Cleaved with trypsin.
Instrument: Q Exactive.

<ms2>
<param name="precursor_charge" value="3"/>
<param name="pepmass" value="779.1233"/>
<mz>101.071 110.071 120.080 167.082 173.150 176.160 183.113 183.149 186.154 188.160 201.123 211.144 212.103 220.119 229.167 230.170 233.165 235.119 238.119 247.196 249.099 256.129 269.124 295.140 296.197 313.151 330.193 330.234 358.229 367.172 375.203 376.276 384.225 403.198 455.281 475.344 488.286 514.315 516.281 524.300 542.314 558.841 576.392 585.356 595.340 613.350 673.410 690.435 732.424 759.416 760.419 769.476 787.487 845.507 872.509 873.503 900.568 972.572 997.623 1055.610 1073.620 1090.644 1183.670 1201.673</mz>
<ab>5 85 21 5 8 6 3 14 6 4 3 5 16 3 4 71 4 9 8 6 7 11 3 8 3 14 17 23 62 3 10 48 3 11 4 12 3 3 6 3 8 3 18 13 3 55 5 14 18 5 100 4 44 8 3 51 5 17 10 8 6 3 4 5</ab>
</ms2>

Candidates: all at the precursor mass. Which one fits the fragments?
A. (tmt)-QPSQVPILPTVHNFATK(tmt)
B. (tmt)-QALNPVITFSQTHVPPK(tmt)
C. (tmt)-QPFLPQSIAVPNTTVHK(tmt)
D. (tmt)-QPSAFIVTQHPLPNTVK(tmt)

Option: D; peptide: (tmt)-QPSAFIVTQHPLPNTVK(tmt).

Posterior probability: 0.99
Peak annotations: imm Q (101.071) | imm H (110.071) | imm F (120.080) | internal VT-H2O (183.113) | internal PL-CO (183.149) | internal VT (201.123) | internal PL (211.144) | internal PN (212.103) | whole tag (230.170) | internal HP (235.119) | internal PSA-H2O (238.119) | internal PSA (256.129) | internal PNT-H2O (295.140) | internal PNT (313.151) | a_1 (330.234) | b_1 (358.229) | internal TQH (367.172) | y_1 (376.276) | internal PSAF (403.198) | b_2 (455.281) | y_2 (475.344) | a_3 (514.315) | internal PSAFI (516.281) | b_3-H2O (524.300) | b_3 (542.314) | y_8-H2O++ (558.841) | y_3 (576.392) | a_4 (585.356) | b_4-H2O (595.340) | b_4 (613.350) | y_4-NH3 (673.410) | y_4 (690.435) | a_5 (732.424) | b_5 (760.419) | y_5-H2O (769.476) | y_5 (787.487) | a_6 (845.507) | b_6 (873.503) | y_6 (900.568) | b_7 (972.572) | y_7 (997.623) | b_8-H2O (1055.610) | b_8 (1073.620) | b_9-H2O (1183.670) | b_9 (1201.673)